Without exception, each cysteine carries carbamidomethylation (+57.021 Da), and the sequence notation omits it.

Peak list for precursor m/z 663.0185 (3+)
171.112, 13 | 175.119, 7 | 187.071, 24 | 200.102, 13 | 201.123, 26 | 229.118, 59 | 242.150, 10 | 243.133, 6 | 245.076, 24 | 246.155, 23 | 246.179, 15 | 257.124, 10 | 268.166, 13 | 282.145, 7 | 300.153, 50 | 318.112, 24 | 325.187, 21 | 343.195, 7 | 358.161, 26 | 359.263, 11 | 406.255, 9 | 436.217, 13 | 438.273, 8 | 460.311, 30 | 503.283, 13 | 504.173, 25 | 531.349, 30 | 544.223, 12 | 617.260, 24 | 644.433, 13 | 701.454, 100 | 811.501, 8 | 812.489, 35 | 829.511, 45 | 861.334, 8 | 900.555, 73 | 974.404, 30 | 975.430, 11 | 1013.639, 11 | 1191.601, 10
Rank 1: IDAMGEIDEIAQGLATIVK, probability 0.99
Modified residues: none
Monoisotopic mass: 1986.0343 Da
Precursor error: -0.3 ppm
Matched intensity: 82%
Protein: Adenylate kinase (adk-2, Q5LSF6)
Protein positions: 205-223
Observed mass: 1986.034 Da
Assigned peaks:
171.112 internal-GL
187.071 internal-DA
200.102 internal-AQ
201.123 a2
229.118 b2
242.150 internal-GLA
243.133 internal-EI
245.076 internal-DE
246.179 y2
257.124 internal-AQG
282.145 b3-H2O
300.153 b3
318.112 internal-DAM
343.195 internal-GLAT
358.161 internal-EID
359.263 y3
406.255 y8-H2O++
460.311 y4
531.349 y5
617.260 b6
644.433 y6
701.454 y7
811.501 y8-H2O
812.489 y8-NH3
829.511 y8
900.555 y9
974.404 b9
1013.639 y10

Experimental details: The study's record names Alteromonas macleodii and Ruegeria pomeroyi DSS-3. Sample details: strain: DSS-3; material: cells; medium: acetate. Enzyme: trypsin. Spectra were acquired on Orbitrap Fusion.